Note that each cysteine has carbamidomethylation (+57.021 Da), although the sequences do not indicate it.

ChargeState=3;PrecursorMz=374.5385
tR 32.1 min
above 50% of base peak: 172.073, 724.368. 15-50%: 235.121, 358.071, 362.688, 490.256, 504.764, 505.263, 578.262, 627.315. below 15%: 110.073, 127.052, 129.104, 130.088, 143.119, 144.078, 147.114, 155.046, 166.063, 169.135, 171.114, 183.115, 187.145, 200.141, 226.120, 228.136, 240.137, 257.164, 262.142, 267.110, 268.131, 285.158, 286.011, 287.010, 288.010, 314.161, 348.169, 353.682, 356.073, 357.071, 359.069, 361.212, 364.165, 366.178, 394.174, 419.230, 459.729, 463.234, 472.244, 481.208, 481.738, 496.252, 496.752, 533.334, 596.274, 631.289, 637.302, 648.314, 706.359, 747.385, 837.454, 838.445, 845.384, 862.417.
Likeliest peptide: IGNLPHEVDK
Match probability: 99%
Chemical formula: C49H80N14O16
Calculated mass: 1120.5877 Da
Source protein: Ras GTPase-activating protein-binding protein 1 (G3BP1, Q13283)
Residues: 344-353
Neutral mass: 1120.594 Da
Peaks accounted for:
| m/z | ion |
|---|---|
| 724.368 | y6 |
| 172.073 | internal GN |
| 362.688 | y6++ |
| 235.121 | internal PH |
| 627.315 | y5 |
| 505.263 | y9++ isotope |
| 578.262 | internal PHEVD |
| 504.764 | y9++ |
| 490.256 | y4 |
| 147.114 | y1 |
| 200.141 | internal NL-CO |
| 129.104 | y1-H2O |
| 364.165 | internal PHE |
| 463.234 | internal PHEV |
| 285.158 | b3 |
| 130.088 | y1-NH3 |
| 262.142 | y2 |
| 496.752 | y9-NH3++ isotope |
| 496.252 | y9-NH3++ |
| 257.164 | a3 |
| 706.359 | y6-H2O |
| 314.161 | y5++ |
| 419.230 | y7++ |
| 837.454 | y7 |
| 361.212 | y3 |
| 267.110 | internal HE |
| 472.244 | y4-H2O |
| 171.114 | b2 |
| 110.073 | imm. H |
| 481.208 | internal HEVD |
| 268.131 | b3-NH3 |
| 143.119 | a2 |
| 348.169 | internal HEV-H2O |
| 353.682 | y6-H2O++ |
| 144.078 | internal GN-CO |
| 366.178 | internal HEV |
| 228.136 | internal NL |

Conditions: The biological material was derived from Homo sapiens. The spectra were recorded with HCD fragmentation.